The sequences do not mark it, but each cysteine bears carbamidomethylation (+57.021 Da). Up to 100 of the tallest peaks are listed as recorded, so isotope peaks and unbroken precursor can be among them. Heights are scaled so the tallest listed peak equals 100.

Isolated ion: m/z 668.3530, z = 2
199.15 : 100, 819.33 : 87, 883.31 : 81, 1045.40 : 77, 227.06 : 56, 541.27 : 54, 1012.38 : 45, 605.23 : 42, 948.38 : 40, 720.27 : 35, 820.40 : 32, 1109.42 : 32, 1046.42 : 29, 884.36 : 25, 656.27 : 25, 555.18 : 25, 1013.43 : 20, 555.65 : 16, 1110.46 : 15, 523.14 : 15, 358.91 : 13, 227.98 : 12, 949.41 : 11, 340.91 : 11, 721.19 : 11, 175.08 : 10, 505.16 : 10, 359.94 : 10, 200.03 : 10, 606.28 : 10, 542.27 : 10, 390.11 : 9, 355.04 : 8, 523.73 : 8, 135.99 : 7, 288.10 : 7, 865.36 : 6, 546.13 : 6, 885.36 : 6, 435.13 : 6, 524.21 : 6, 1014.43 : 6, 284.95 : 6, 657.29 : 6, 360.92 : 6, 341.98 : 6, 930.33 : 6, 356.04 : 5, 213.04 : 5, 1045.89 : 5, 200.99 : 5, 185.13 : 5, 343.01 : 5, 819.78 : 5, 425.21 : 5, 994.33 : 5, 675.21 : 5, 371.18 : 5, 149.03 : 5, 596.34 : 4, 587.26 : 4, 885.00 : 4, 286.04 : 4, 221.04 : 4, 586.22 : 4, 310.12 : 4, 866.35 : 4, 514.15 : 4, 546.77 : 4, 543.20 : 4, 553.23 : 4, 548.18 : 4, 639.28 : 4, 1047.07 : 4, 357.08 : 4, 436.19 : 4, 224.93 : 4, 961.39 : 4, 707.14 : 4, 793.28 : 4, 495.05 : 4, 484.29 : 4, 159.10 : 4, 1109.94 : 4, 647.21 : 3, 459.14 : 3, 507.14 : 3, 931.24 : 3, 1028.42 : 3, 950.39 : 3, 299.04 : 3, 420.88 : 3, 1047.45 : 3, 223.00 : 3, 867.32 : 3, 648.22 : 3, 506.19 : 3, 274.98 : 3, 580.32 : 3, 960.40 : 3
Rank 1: IIPEYDGLM(+15.99)IR (very strong, 99%)
Elemental formula: C60H98N14O18S; Calculated mass: 1334.6904 Da; Backbone bonds with an ion: 8 of 10; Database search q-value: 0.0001; Source protein: D-3-phosphoglycerate dehydrogenase (Tery_4196, Q10X24)
Annotation: 199.15: a2, 883.31: y7, 227.06: b2, 1012.38: y8, 605.23: y5, 720.27: y6, 1109.42: y9, 884.36: y7 iso1, 555.18: y9^2, 1013.43: y8 iso1, 721.19: y6 iso1, 175.08: y1, 606.28: y5 iso1, 135.99: imm(Y), 288.10: y2, 865.36: y7-H2O, 425.21: a4, 994.33: y8-H2O, 587.26: y5-H2O, 548.18: y4

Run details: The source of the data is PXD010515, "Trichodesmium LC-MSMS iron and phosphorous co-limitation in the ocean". The sample was taken from Trichodesmium erythraeum IMS101. The sample: strain: IMS101. Proteins were subjected to digestion with trypsin. Measured on Orbitrap Fusion. Fragment masses are of low resolution, good to about 0.5 m/z.